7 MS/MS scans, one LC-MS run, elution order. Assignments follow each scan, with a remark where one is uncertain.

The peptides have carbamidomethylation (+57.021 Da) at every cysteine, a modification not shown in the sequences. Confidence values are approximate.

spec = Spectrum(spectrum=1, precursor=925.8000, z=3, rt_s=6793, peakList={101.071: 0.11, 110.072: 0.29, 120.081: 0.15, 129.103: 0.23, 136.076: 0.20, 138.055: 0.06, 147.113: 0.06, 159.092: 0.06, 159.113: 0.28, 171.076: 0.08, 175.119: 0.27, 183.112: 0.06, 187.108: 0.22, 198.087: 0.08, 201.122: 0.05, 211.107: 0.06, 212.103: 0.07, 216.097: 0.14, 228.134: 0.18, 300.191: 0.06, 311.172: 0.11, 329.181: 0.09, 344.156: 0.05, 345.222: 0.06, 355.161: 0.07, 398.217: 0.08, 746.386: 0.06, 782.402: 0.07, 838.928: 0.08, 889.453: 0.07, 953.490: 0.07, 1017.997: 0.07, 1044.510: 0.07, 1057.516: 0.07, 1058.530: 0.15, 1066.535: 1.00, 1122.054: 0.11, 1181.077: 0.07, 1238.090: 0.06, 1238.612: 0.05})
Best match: SVLNTQPEQTNAGEVASSLSSTEIRR as its M+1 isotope (toss-up, 55%); else SVLN(deam)TQPEQTNAGEVASSLSSTEIRR (long shot, 30%)
Protein match: Histone-lysine N-methyltransferase NSD3 (NSD3, Q9BZ95)
Position in protein: 424-449
Ion assignments, assuming the first: 1066.535 = y20^2, 159.113 = a2, 175.119 = y1, 187.108 = b2, 228.134 = internal-LN, 216.097 = internal-NT, 101.071 = imm(Q), 1122.054 = y21-NH3^2, 311.172 = internal-LNT-H2O, 329.181 = internal-LNT, 838.928 = y16^2, 198.087 = internal-NT-H2O, 1057.516 = y20-H2O^2, 889.453 = y17^2, 1181.077 = y22^2, 953.490 = y18^2, 1017.997 = y19^2, 355.161 = internal-QPE, 746.386 = y14^2, 183.112 = internal-SL-H2O, 300.191 = b3, 1238.090 = y23^2, 201.122 = internal-SL, 344.156 = internal-NTQ

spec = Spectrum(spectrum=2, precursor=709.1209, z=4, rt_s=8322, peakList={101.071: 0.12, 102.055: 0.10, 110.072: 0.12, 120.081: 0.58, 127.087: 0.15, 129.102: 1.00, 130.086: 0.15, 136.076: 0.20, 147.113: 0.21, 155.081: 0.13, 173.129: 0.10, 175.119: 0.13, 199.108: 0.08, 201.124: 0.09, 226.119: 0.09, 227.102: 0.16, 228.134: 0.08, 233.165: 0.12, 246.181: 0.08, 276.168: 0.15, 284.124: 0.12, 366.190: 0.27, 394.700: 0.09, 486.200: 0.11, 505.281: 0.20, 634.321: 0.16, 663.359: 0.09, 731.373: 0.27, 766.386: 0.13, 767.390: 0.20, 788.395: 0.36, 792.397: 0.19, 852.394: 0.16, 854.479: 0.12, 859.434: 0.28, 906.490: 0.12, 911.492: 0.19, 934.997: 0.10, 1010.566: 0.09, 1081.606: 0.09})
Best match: FKQM(ox)TEAIGPSTIRDLAVAGPEMQVK (very likely, 90%)
Calculated mass: 2832.4514 Da
Precursor mass error: +1.1 ppm
Matched intensity: 74%
Protein match: Major vault protein (MVP, Q14764)
Position in protein: 795-820
Ion assignments: 129.102 = y1-H2O, 120.081 = imm(F), 788.395 = y7, 859.434 = y8, 731.373 = y6, 366.190 = y6^2, 147.113 = y1, 505.281 = y4, 634.321 = y5, 852.394 = b7, 227.102 = internal-PE, 127.087 = internal-GP-CO, 130.086 = y1-NH3, 276.168 = b2, 155.081 = internal-GP, 101.071 = imm(Q), 284.124 = internal-GPE, 906.490 = y17^2, 486.200 = internal-PEMQ, 934.997 = y18^2, 102.055 = imm(E), 394.700 = y7^2, 226.119 = internal-AGP, 246.181 = y2, 228.134 = internal-QV, 199.108 = internal-PE-CO

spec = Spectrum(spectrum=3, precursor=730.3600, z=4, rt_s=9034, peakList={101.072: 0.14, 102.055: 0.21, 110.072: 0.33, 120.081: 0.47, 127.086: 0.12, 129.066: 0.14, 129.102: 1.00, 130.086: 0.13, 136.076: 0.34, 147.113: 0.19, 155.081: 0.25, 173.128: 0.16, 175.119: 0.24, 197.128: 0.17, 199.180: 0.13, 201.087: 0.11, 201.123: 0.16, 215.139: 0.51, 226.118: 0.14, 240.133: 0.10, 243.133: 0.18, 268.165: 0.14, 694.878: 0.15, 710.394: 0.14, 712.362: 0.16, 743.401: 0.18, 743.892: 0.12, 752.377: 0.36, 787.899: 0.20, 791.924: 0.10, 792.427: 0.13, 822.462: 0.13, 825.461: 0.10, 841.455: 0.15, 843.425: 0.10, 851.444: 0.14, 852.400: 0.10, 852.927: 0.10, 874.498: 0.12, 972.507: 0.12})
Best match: ELLDKMLADDAEAGAEDEKEVEELKK (toss-up, 60%)
Ion assignments: 129.102 = y1-H2O, 215.139 = a2, 752.377 = y13^2, 102.055 = a1, 787.899 = y14^2, 147.113 = y1, 243.133 = b2, 712.362 = b6-H2O, 130.086 = y1-NH3, 874.498 = y7, 843.425 = y15-H2O^2, 825.461 = b7-H2O

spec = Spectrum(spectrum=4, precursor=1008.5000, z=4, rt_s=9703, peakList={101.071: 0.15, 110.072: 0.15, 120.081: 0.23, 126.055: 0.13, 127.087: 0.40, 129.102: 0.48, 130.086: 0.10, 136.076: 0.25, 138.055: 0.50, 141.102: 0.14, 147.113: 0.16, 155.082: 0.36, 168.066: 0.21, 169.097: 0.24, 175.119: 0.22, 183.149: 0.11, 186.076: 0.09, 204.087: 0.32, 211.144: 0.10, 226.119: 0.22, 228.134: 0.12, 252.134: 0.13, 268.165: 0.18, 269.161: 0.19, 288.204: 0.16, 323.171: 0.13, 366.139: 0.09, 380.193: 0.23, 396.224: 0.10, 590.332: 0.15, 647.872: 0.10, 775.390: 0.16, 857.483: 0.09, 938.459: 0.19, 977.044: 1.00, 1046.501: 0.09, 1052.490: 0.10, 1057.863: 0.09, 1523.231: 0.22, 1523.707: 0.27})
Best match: GPPQPLPAVQPSGPINMEETRPEGSYFSKYSEAAELR as its M+1 isotope (very likely, 85%)
Calculated mass: 4028.9578 Da
Matched intensity: 40%
Protein match: PALM2-AKAP2 fusion protein (PALM2AKAP2, Q9Y2D5)
Position in protein: 886-922
Ion assignments: 127.087 = a2, 155.082 = b2, 136.076 = imm(Y), 380.193 = b4, 120.081 = imm(F), 1523.231 = y27^2, 175.119 = y1, 938.459 = y8, 268.165 = internal-PAV, 775.390 = y7, 288.204 = y2, 101.071 = imm(Q), 590.332 = b6, 323.171 = internal-PPQ, 252.134 = b3, 396.224 = internal-PAVQ, 857.483 = b9

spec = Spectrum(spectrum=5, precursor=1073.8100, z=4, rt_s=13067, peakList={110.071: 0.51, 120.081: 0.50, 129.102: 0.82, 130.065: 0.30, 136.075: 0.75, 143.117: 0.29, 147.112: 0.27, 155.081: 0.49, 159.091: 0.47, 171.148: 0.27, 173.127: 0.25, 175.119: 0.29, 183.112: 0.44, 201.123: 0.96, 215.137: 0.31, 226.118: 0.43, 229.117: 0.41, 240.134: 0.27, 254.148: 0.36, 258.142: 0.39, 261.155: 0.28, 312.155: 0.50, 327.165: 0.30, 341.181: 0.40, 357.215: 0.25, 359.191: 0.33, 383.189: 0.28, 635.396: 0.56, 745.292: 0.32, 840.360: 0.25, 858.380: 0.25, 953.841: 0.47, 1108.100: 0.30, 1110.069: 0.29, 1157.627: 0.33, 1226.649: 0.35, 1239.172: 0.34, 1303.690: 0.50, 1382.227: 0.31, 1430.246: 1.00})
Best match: EVTSDSGSIVVSGLTPGVEYVYTIQVLRDGQERDAPIVNK as its M+1 isotope (toss-up, 60%)
Ion assignments: 1430.246 = y25^2, 201.123 = a2, 129.102 = y1-H2O, 136.075 = imm(Y), 312.155 = b3-H2O, 1303.690 = y22^2, 155.081 = internal-PG, 953.841 = y25^3, 229.117 = b2, 258.142 = internal-GSI, 254.148 = internal-PGV, 1226.649 = y11, 1239.172 = y21^2, 359.191 = internal-SGLT, 1157.627 = y20^2, 745.292 = b8-H2O, 215.137 = internal-LT, 1108.100 = y19^2, 383.189 = internal-PGVE, 261.155 = y2, 147.112 = y1, 240.134 = internal-GSI-H2O, 858.380 = b9-H2O, 357.215 = internal-GSIV

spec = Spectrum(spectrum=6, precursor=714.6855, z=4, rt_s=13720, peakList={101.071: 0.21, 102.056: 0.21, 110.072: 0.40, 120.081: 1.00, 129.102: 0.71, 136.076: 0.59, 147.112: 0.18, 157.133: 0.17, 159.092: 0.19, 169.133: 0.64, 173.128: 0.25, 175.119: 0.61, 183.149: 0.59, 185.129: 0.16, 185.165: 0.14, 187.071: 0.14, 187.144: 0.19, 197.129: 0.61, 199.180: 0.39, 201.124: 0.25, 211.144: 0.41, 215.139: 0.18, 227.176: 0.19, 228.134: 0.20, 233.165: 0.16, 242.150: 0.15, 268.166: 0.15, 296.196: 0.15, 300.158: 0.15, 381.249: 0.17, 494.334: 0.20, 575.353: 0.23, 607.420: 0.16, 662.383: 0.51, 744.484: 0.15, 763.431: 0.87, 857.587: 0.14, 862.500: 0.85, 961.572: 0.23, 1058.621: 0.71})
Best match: LPLGLLLHPFKDLVQLPVVTSSTIVR (very likely, 90%)
Calculated mass: 2854.7048 Da
Precursor mass error: +2.8 ppm
Matched intensity: 77%
Protein match: Protein transport protein Sec24A (SEC24A, O95486)
Position in protein: 405-430
Ion assignments: 120.081 = imm(F), 763.431 = y7, 862.500 = y8, 1058.621 = y10, 169.133 = internal-PV-CO, 175.119 = y1, 197.129 = internal-PV, 183.149 = a2, 662.383 = y6, 211.144 = b2, 110.072 = imm(H), 199.180 = internal-LL-CO, 173.128 = internal-VT-CO, 201.124 = internal-VT, 575.353 = y5, 961.572 = y9, 101.071 = imm(Q), 494.334 = b5, 228.134 = internal-VQ, 227.176 = internal-LL, 187.144 = internal-TI-CO, 215.139 = internal-TI, 381.249 = b4, 607.420 = b6, 242.150 = internal-QL, 268.166 = internal-PLG, 296.196 = internal-PVV

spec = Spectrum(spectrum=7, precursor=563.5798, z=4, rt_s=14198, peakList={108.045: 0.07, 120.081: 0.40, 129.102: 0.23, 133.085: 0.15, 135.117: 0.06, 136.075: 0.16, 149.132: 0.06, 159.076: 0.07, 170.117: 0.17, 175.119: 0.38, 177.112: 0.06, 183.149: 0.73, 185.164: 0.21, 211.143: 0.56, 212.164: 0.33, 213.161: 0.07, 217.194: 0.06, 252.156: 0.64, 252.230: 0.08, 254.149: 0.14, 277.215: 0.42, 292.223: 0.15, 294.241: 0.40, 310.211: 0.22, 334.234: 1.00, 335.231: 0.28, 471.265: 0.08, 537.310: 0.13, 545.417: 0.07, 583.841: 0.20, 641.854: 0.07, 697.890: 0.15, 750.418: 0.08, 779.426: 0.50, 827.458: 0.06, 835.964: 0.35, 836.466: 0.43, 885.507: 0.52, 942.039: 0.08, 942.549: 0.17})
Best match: ASLPLVLYIDRFLGGVFSKR (near certain, 99%)
Calculated mass: 2250.2889 Da
Precursor mass error: +0.5 ppm
Matched intensity: 40%
Protein match: PR domain zinc finger protein 10 (PRDM10, Q9NQV6)
Position in protein: 206-225
Ion assignments: 885.507 = y15^2, 779.426 = y13^2, 836.466 = y14^2 isotope, 120.081 = imm(F), 175.119 = y1, 835.964 = y14^2, 310.211 = internal-PLV, 583.841 = y10^2, 942.549 = y16^2 isotope, 136.075 = imm(Y), 697.890 = y12^2, 254.149 = b3-H2O, 537.310 = y4, 942.039 = y16^2, 750.418 = y7, 159.076 = b2, 827.458 = y14-NH3^2

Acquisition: Sample: Homo sapiens. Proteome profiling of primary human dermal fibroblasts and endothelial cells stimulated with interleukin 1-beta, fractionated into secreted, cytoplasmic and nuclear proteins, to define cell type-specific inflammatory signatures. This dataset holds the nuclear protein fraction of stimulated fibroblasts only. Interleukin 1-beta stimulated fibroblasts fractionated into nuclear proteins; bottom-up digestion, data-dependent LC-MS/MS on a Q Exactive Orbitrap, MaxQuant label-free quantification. Digestion: trypsin. The spectra were recorded with HCD fragmentation.